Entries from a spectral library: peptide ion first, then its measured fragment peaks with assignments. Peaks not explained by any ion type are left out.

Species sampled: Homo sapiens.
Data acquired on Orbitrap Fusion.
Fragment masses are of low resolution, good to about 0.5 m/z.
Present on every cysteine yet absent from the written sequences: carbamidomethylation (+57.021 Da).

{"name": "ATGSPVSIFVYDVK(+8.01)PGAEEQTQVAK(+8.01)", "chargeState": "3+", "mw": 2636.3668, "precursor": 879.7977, "peak_list": [[173.0, 30, "b(2)"], [212.1, 17, "b(3)-H2O"], [226.1, 13, "y(2)"], [299.1, 10, "b(4)-H2O"], [317.1, 12, "b(4)"], [325.2, 8, "y(3)"], [583.2, 10, "y(11) 2+ or b(7)-NH3"], [651.5, 11, "y(12) 2+"], [811.4, 9, "y(7)"], [840.1, 20, "y(15) 2+"], [889.6, 12, "y(16) 2+"], [940.4, 11, "y(8)"], [963.2, 40, "y(17) 2+"], [1011.5, 8, "y(9)"], [1019.7, 13, "y(18) 2+"], [1063.1, 37, "y(19) 2+"], [1068.5, 11, "y(10)"], [1112.7, 9, "y(20) 2+"], [1147.6, 9, "y(11)-H2O"], [1161.3, 31, "y(21) 2+"], [1165.5, 100, "y(11)"], [1166.5, 62, "y(11) isotope"], [1233.2, 10, "y(23) 2+ or b(24)-H2O 2+"], [1301.6, 16, "y(12)"], [1302.6, 12, "y(12) isotope"], [1400.6, 14, "y(13)"], [1401.7, 9, "y(13) isotope"], [1515.7, 10, "y(14)"], [1678.7, 10, "y(15)"], [1679.7, 11, "y(15) isotope"]]}
Confidence in the match: very strong, 99%